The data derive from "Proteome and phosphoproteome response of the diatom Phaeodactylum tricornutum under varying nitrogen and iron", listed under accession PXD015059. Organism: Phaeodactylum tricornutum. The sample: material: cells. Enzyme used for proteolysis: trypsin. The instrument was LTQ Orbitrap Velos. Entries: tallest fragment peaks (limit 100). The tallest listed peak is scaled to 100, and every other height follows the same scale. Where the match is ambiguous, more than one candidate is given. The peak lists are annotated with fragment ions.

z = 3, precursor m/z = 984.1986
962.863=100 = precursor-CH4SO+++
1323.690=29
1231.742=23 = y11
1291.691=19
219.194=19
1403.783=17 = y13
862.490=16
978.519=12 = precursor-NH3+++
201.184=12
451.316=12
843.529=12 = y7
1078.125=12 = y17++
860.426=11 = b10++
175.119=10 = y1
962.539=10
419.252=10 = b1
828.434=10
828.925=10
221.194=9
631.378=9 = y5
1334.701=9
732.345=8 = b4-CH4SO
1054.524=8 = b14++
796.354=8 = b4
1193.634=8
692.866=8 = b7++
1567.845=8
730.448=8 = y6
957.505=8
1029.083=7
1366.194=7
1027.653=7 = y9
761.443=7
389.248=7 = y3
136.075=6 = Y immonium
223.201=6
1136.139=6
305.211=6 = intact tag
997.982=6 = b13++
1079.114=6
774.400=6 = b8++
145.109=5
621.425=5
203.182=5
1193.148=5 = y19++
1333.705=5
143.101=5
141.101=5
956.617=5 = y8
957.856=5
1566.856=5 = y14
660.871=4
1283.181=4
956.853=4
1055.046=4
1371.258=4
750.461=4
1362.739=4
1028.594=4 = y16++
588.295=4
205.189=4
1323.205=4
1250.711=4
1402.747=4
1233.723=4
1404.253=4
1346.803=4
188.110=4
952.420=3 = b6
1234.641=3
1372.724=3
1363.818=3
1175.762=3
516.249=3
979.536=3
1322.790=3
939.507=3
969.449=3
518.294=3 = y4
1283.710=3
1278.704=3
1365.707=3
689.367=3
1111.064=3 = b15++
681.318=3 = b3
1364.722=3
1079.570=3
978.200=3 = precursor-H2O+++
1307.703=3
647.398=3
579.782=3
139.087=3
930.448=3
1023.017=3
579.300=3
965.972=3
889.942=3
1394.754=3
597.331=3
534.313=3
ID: [iTRAQ8plex]-NM[Oxidation]DDVGK[iTRAQ8plex]YGDGFALLVLELTR (firm, 99%)
Theoretical neutral mass: 2949.5731 Da
Precursor error: +0.3 ppm
Share of listed intensity explained: 45%
Measured neutral mass: 2949.574 Da
Stretches of unproven order: G9-D10, G11-F12, L19-T20